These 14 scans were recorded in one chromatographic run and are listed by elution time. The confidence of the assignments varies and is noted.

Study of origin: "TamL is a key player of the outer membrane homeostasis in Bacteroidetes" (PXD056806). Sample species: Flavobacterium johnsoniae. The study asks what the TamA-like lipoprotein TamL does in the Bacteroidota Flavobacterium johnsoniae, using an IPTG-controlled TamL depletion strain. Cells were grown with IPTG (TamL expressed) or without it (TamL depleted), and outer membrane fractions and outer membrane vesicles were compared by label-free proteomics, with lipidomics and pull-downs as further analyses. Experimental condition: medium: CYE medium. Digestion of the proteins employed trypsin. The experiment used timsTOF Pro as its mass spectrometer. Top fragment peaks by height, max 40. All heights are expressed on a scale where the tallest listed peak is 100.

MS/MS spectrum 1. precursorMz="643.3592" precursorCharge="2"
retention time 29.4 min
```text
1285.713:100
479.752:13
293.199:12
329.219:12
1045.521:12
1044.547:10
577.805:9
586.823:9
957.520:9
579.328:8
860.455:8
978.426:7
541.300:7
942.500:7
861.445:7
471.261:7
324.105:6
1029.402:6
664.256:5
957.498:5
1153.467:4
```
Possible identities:
1. IKSPDSGIIEAR: 0.90
Fragment matches:
m/z 329.219: b3
m/z 471.261: y4-NH3
m/z 541.300: b5
m/z 577.805: y11-H2O++
m/z 586.823: y11++
m/z 860.455: y8
m/z 957.498: y9
m/z 1044.547: y10
m/z 1285.713: prec

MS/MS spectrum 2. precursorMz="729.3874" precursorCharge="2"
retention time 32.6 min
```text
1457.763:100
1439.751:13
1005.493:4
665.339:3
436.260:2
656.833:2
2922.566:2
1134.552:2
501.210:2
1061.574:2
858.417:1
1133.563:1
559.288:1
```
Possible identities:
1. KPVQFSSSISYSK: 0.90
Fragment matches:
m/z 436.260: b4-NH3
m/z 656.833: y12-NH3++
m/z 665.339: y12++
m/z 858.417: y8
m/z 1005.493: y9
m/z 1061.574: b10
m/z 1133.563: y10
m/z 1457.763: prec

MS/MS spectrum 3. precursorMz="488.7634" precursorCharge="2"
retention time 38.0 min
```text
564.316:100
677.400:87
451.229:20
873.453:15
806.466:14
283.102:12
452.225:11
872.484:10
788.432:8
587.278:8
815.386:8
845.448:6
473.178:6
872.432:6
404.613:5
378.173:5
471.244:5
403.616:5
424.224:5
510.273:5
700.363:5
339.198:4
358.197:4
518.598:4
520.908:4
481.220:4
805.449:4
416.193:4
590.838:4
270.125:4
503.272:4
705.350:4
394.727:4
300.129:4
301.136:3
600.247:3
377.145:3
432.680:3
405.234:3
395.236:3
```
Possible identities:
1. NGQIIFER: 0.99
Fragment matches:
m/z 283.102: b3-NH3
m/z 300.129: b3
m/z 339.198: y5++
m/z 394.727: y6-NH3++
m/z 451.229: y3
m/z 564.316: y4
m/z 677.400: y5
m/z 788.432: y6-NH3
m/z 805.449: y6
m/z 845.448: y7-NH3

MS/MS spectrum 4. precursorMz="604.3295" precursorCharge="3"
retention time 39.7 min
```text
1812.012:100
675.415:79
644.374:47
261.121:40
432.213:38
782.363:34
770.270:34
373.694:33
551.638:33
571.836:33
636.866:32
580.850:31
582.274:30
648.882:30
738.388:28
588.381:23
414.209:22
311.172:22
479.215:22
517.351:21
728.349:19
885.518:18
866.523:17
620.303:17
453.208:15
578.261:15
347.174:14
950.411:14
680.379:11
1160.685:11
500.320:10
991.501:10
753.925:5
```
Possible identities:
1. AAYFAQKENLSALKTR: 0.90
Fragment matches:
m/z 347.174: int FAQ
m/z 453.208: b4
m/z 500.320: y4-NH3
m/z 517.351: y4
m/z 571.836: y10-NH3++
m/z 588.381: y5
m/z 644.374: y11++
m/z 675.415: y6
m/z 885.518: y8-NH3

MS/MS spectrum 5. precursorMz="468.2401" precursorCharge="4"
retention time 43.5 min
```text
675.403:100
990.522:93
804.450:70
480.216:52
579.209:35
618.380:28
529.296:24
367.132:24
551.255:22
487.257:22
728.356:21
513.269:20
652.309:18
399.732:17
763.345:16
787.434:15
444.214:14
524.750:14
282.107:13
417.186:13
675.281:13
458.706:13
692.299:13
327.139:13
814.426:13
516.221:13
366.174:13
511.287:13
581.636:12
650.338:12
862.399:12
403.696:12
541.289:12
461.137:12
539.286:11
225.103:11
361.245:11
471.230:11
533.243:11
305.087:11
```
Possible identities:
1. ETNDHIAVWEGEKLTK: 0.90
Fragment matches:
m/z 361.245: y3
m/z 366.174: int DHI
m/z 480.216: int NDHI
m/z 487.257: y8-NH3++
m/z 524.750: b9-H2O++
m/z 579.209: b5-H2O
m/z 618.380: y5
m/z 675.403: y6
m/z 692.299: b6-H2O
m/z 763.345: b7-H2O
m/z 804.450: y7
m/z 862.399: b8-H2O
m/z 990.522: y8

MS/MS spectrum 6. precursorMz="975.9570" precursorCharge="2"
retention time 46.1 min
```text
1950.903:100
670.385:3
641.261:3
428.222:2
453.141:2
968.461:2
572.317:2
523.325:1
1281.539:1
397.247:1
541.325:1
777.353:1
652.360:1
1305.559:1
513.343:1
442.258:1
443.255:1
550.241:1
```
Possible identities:
1. KAEIVEPAGDQC[+57.0215]YEWR: 0.60
Fragment matches:
m/z 442.258: b4
m/z 523.325: b5-H2O
m/z 541.325: b5
m/z 641.261: y10++
m/z 652.360: b6-H2O
m/z 670.385: b6
m/z 1281.539: y10

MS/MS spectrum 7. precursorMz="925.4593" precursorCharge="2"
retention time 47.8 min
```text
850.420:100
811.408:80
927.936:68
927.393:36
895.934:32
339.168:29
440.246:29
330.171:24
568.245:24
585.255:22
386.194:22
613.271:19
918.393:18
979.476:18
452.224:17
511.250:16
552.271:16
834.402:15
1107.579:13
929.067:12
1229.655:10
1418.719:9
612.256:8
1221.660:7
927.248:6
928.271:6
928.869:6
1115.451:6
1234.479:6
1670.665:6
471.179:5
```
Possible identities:
1. IDGQSEIKEPIGMYGGR: 0.90
Fragment matches:
m/z 452.224: y4
m/z 612.256: b6-H2O
m/z 811.408: y15++
m/z 850.420: y8
m/z 979.476: y9
m/z 1107.579: y10
m/z 1418.719: y13-H2O

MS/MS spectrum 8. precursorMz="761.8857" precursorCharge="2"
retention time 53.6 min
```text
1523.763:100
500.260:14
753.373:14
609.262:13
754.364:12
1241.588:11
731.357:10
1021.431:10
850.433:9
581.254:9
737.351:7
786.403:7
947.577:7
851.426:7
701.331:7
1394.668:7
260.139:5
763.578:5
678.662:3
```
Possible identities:
1. KETWQIFENEAK: 0.90
Fragment matches:
m/z 737.351: y6
m/z 753.373: prec-NH3++
m/z 786.403: b6
m/z 850.433: y7
m/z 1394.668: y11

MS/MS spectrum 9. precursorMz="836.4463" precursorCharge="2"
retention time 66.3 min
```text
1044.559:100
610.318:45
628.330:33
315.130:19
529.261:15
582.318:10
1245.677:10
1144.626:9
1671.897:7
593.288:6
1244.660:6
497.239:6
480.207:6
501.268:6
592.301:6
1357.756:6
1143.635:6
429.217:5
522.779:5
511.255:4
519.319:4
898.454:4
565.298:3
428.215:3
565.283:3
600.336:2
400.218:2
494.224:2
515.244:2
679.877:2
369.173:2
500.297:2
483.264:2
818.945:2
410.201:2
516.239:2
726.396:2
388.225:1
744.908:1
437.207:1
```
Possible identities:
1. GQEITVPGEEITSAIK: 0.90
Fragment matches:
m/z 315.130: b3
m/z 400.218: a4
m/z 410.201: b4-H2O
m/z 428.215: b4
m/z 501.268: a5
m/z 511.255: b5-H2O
m/z 519.319: y5
m/z 522.779: y10++
m/z 529.261: b5
m/z 600.336: a6
m/z 610.318: b6-H2O
m/z 628.330: b6
m/z 1044.559: y10
m/z 1143.635: y11
m/z 1244.660: y12
m/z 1357.756: y13

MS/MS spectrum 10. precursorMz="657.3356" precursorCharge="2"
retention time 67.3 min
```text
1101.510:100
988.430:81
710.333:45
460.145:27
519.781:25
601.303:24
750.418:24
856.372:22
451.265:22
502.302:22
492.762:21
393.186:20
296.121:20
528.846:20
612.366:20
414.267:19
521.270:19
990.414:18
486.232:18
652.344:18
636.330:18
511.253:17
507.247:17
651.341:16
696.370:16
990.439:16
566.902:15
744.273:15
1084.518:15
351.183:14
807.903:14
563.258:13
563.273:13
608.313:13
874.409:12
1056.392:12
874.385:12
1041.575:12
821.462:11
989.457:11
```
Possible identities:
1. LVLDYFGEETK: 0.90
Fragment matches:
m/z 563.273: y5
m/z 710.333: y6
m/z 856.372: y7-NH3
m/z 988.430: y8
m/z 1101.510: y9

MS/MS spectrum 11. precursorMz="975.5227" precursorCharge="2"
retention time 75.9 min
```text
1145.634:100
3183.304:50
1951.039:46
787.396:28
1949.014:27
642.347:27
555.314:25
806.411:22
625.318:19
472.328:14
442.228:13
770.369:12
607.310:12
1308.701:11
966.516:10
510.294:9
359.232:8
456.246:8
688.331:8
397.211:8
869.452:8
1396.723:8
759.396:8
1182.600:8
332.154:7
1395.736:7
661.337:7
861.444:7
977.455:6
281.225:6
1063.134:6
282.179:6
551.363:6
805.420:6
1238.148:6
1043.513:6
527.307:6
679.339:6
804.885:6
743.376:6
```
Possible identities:
1. VLDNLSYPDANYILIAR: 0.90
Fragment matches:
m/z 442.228: b4
m/z 456.246: int LDNL
m/z 472.328: y4
m/z 555.314: b5
m/z 625.318: b6-NH3
m/z 642.347: b6
m/z 787.396: b7-H2O
m/z 805.420: b7
m/z 869.452: y15++
m/z 966.516: prec-H2O++
m/z 1145.634: y10
m/z 1308.701: y11
m/z 1395.736: y12

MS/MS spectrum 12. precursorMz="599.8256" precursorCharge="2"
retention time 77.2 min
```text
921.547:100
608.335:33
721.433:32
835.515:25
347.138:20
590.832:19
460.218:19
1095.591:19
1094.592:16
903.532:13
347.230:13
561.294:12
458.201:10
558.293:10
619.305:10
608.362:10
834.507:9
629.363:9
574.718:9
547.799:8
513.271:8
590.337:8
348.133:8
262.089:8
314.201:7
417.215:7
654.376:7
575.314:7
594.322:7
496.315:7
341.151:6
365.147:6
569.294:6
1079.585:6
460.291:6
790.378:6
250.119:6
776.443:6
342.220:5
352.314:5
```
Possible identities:
1. NYSLLNFLSK: 0.99
Fragment matches:
m/z 250.119: a2
m/z 347.138: b3-H2O
m/z 347.230: y3
m/z 365.147: b3
m/z 460.218: b4-H2O
m/z 590.337: y5-H2O
m/z 590.832: prec-H2O++
m/z 608.335: y5
m/z 721.433: y6
m/z 834.507: y7
m/z 903.532: y8-H2O
m/z 921.547: y8

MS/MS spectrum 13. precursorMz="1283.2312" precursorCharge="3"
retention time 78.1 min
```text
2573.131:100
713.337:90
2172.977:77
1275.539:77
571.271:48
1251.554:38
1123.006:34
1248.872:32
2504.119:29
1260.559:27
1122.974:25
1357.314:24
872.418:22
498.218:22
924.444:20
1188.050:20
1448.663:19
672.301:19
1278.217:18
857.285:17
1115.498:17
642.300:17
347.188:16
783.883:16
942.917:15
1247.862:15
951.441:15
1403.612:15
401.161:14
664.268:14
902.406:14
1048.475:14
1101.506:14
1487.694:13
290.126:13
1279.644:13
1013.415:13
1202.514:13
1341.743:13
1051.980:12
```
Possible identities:
1. AEADAIAAASATEEAATEEVAEAAEEAPAAEENNETTEA: 0.60
Fragment matches:
m/z 498.218: int PAAEE
m/z 571.271: b6
m/z 642.300: b7
m/z 664.268: y6
m/z 713.337: b8
m/z 924.444: b11-H2O
m/z 1275.539: y12
m/z 2172.977: b23
m/z 2573.131: b27

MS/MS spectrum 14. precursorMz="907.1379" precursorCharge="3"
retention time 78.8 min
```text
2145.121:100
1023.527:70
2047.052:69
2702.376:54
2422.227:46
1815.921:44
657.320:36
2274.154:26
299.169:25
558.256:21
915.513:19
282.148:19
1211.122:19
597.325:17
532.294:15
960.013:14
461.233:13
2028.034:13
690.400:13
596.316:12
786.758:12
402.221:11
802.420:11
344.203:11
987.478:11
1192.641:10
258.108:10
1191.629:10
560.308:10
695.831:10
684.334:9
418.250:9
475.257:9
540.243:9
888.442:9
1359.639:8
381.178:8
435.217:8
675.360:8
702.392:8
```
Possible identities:
1. QGLFEVQDANSQLVAGFLDVKPGMR: 0.90
Fragment matches:
m/z 282.148: b3-NH3
m/z 299.169: b3
m/z 344.203: y6++
m/z 475.257: int FLDV
m/z 558.256: b5-NH3
m/z 560.308: y10++
m/z 657.320: b6-NH3
m/z 802.420: b7
m/z 915.513: y8
m/z 1023.527: y19++
m/z 1211.122: y22++
m/z 2028.034: y19-H2O
m/z 2145.121: y20
m/z 2274.154: y21